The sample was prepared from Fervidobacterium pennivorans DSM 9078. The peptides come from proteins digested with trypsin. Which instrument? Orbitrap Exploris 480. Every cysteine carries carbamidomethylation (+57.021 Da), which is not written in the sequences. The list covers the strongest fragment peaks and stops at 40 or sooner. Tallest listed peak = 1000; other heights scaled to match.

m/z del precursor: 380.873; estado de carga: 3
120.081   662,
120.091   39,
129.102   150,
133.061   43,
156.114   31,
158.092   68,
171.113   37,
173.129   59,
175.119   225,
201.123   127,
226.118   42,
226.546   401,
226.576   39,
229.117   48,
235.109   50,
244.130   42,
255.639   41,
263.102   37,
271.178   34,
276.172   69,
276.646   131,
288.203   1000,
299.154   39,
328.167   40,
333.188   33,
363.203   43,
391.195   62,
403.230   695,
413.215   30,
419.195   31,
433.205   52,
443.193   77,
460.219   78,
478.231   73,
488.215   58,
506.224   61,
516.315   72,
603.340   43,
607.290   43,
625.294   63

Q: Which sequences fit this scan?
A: FKDFSIDLR [confident]

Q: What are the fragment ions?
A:
- 120.081: imm. F
- 158.092: y1-NH3
- 173.129: internal SI-CO
- 175.119: y1
- 201.123: internal SI
- 229.117: internal ID
- 235.109: internal FS
- 244.130: internal KD
- 263.102: internal DF
- 271.178: y2-NH3
- 276.172: b2
- 288.203: y2
- 363.203: a3
- 391.195: b3
- 403.230: y3
- 478.231: internal KDFS
- 516.315: y4
- 603.340: y5
- 607.290: b5-H2O
- 625.294: b5

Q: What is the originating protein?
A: Zn-dependent protease-like protein (Ferpe_1909, H9UEL5), residues 94 to 102.

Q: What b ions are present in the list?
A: b2, b3 and b5.

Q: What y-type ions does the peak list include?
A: y1, y2, y3, y4 and y5.

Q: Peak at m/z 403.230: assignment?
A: mz=403.230; ion=y3; description=the last 3 residues (DLR), charge 1+